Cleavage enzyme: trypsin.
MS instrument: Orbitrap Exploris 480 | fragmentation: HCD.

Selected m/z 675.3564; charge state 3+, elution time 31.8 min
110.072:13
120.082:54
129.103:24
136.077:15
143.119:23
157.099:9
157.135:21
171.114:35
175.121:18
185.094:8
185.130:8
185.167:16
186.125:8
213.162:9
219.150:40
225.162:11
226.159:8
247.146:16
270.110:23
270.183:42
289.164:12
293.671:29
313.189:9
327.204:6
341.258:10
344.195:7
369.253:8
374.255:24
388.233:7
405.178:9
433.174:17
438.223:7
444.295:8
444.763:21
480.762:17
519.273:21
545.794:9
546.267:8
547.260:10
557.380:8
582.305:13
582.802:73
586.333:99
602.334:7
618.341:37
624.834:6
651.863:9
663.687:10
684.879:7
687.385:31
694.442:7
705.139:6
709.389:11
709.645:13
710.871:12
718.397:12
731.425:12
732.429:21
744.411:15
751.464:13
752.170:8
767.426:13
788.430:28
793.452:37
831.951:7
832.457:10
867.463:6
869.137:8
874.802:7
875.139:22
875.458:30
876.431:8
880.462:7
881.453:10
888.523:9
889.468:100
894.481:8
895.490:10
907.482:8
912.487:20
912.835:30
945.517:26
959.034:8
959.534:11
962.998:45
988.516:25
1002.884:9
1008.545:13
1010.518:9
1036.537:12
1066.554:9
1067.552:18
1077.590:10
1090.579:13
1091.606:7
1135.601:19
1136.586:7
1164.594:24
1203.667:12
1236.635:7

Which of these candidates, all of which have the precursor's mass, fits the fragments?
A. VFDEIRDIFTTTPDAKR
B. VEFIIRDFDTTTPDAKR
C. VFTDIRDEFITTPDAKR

The answer is A. The number of matched b and y ions is 17 for A, 11 for B and 11 for C.

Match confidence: 99%
Fragment ions: 889.468 y8 | 586.333 y5 | 120.082 immonium F | 962.998 y16^2+ | 219.150 a2 | 687.385 y6 | 293.671 y5^2+ | 788.430 y7 | 988.516 b8 | 374.255 y3 | 1135.601 b9 | 175.121 y1 | 247.146 b2 | 767.426 y13^2+ | 710.871 b12-H2O^2+ | 1036.537 y9 | 832.457 y14^2+ iso1 | 1236.635 b10 | 344.195 y6^2+ | 880.462 y15-H2O^2+ | 438.223 b7^2+ | 831.951 y14^2+
Probably mixed in: ALPGDYIVMVGGR [z=2] - 185.130 b2 | 289.164 y3 | 388.233 y4 | 519.273 y5 | 618.341 y6 | 731.425 y7